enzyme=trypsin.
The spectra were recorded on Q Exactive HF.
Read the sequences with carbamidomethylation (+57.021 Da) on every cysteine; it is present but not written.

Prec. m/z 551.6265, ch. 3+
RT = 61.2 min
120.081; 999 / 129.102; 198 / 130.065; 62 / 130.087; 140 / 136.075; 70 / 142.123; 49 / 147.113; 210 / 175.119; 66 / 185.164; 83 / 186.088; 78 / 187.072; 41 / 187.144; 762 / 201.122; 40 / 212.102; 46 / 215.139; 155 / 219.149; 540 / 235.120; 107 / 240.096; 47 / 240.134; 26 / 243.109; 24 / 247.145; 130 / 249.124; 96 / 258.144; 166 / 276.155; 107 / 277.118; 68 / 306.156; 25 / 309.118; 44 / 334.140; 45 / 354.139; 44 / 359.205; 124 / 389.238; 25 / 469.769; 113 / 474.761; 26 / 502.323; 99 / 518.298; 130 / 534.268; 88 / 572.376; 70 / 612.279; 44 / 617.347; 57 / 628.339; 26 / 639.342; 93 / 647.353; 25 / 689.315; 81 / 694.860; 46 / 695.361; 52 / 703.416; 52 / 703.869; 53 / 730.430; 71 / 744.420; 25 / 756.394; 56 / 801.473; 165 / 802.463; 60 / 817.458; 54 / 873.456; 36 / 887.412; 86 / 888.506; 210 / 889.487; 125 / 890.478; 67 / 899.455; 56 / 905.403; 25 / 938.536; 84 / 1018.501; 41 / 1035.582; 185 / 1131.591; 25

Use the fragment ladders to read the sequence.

For the precursor at m/z 551.6265 in charge state 3+, the neutral mass is 1651.858 Da.

From a start of water plus a proton (19.018), the y ions read from the C-terminal end:
y1 147.113: +128.095 = K
y2 276.155: +129.042 = E
y3 389.238: +113.083 = L/I
y4 502.323: +113.085 = L/I
y5 617.347: +115.024 = D
y6 730.430: +113.083 = L/I
y7 801.473: +71.043 = A
y8 938.536: +137.063 = H
y9 1035.582: +97.046 = P
From: last y ion; to: whole peptide (MH+); difference: 617.28 = an unread stretch

Together the steps give (617.28 Da)PHALDLLEK, with each open stretch written as its mass. Read L as L or I.

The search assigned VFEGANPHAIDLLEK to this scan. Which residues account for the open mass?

VFEGAN weighs 617.281, for the gap of 617.28.
The peptide's calculated mass is 1651.857 Da.

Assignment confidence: 0.99
Assigned peaks:
- y1, 147.113
- y2, 276.155
- y3, 389.238
- y4, 502.323
- y5, 617.347
- y6, 730.430
- y7, 801.473
- y8, 938.536
- y8 2+, 469.769
- y9, 1035.582
- y9 2+, 518.298
- y12 2+, 639.342
- y13 2+, 703.869
- b2, 247.145
- y1-H2O, 129.102
- y1-NH3, 130.087
- y2-H2O, 258.144
- y13-H2O 2+, 694.860
- y13-NH3 2+, 695.361
- b10-H2O, 1018.501
- a2, 219.149
- internal AN, 186.088
- internal EG, 187.072
- internal NP, 212.102
- internal PH, 235.120
- internal GAN, 243.109
- internal FE-CO, 249.124
- internal FE, 277.118
- internal PHA, 306.156
- internal FEG, 334.140
- internal PHAID, 534.268
- internal PHAIDL, 647.353
- imm. F, 120.081
Probably mixed in: VRWWQPLSQDPSR (3+), giving y1 175.119, y3 359.205, b4 628.339, b5 756.394, y8 899.455